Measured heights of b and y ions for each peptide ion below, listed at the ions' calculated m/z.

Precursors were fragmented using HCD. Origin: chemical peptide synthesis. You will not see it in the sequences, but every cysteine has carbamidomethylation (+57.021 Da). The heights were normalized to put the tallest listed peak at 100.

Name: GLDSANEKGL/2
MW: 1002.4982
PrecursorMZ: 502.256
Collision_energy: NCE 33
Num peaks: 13
132.1019 7 y1
171.1128 60 b2
189.1234 10 y2
286.1397 21 b3
317.2183 47 y3
373.1718 4 b4
444.2089 6 b5
446.2609 16 y4
560.3038 36 y5
631.3409 33 y6
718.3730 47 y7
815.3893 25 b8
833.4000 100 y8

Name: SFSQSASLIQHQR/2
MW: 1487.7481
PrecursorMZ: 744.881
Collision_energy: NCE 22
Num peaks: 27
175.1190 14 y1
235.1077 17 b2
303.1775 24 y2
322.1397 6 b3
440.2365 37 y3
441.2512 5 y7++
450.1983 6 b4
520.2858 5 y9++
537.2303 10 b5
568.2950 53 y4
584.3151 18 y10++
608.2675 8 b6
627.8311 100 y11++
681.3791 42 y5
695.2995 5 b7
701.3653 7 y12++
794.4631 21 y6
808.3835 8 b8
881.4952 46 y7
921.4677 11 b9
952.5323 27 y8
1039.5643 34 y9
1049.5262 6 b10
1167.6229 4 y10
1186.5851 9 b11
1254.6549 9 y11
1314.6437 8 b12

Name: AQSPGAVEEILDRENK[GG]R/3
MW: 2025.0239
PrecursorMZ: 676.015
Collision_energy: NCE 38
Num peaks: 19
175.1190 20 y1
200.1030 52 b2
287.1350 18 b3
408.7254 36 y5++
417.2568 3 y2
522.7809 4 y7++
531.2997 10 y3
579.3229 18 y8++
643.8442 26 y9++
660.3423 12 y4
708.3655 27 y10++
757.8997 31 y11++
793.4183 31 y12++
805.3945 1 b15++
816.4435 13 y5
821.9290 86 y13++
870.4554 100 y14++
913.9714 76 y15++
931.4704 2 y6